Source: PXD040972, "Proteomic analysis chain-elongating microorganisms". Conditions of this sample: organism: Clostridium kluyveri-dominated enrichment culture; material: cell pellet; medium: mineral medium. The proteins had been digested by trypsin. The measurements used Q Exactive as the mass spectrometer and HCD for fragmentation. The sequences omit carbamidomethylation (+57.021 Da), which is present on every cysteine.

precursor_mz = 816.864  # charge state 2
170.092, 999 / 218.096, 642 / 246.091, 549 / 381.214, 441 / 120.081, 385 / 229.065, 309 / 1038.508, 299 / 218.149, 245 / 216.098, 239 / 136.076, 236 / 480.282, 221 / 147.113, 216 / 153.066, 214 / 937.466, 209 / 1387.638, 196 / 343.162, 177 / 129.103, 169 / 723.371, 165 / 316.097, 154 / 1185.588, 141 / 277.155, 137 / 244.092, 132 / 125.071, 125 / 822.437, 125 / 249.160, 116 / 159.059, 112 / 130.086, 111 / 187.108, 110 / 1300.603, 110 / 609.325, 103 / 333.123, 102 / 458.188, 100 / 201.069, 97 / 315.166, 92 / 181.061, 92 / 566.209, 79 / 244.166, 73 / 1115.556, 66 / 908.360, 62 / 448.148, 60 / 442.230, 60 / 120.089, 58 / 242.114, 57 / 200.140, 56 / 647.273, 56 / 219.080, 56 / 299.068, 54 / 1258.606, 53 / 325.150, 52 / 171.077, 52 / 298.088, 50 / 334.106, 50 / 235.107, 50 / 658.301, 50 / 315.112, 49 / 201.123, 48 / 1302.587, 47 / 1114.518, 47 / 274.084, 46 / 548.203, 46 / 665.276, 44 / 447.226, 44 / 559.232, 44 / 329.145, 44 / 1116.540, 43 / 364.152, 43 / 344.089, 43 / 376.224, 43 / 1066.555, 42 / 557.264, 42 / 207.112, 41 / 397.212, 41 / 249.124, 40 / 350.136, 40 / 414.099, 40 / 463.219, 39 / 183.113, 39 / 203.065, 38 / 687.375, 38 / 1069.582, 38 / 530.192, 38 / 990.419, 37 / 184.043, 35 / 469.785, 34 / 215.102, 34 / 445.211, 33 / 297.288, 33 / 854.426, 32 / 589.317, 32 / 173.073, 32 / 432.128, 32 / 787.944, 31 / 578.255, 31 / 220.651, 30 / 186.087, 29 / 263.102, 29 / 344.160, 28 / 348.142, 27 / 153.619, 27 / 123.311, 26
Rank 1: NMSDFTDVNEVYAK (prob. 0.99)
Elemental formula: C70H105N17O26S | Calculated mass: 1631.7137 Da | Precursor neutral mass: 1631.713 Da | Order not shown by the fragments: N1-M2
What each peak is: a2 218.10 | b2 246.09 | y3 381.21 | immonium F 120.08 | b2-NH3 229.07 | y9 1038.51 | y2 218.15 | int(NE-CO) 216.10 | immonium Y 136.08 | y4 480.28 | y1 147.11 | y8 937.47 | y12 1387.64 | int(VNE) 343.16 | y1-H2O 129.10 | y6 723.37 | b3-NH3 316.10 | y10 1185.59 | int(NE) 244.09 | y7 822.44 | y1-NH3 130.09 | int(DV-CO) 187.11 | y11 1300.60 | y5 609.33 | b3 333.12 | int(DVNE) 458.19 | int(MS-H2O) 201.07 | b4 448.15 | int(VNEV) 442.23 | y2-H2O 200.14 | int(MS) 219.08 | int(VNE-H2O) 325.15 | int(MSD) 334.11 | int(YA) 235.11 | b3-H2O 315.11 | y2-NH3 201.12 | int(DVN) 329.15 | int(DFT) 364.15 | int(YA-CO) 207.11 | int(FT) 249.12 | int(SDF) 350.14 | int(FTDV) 463.22 | int(SD) 203.07 | int(DV) 215.10 | int(DF) 263.10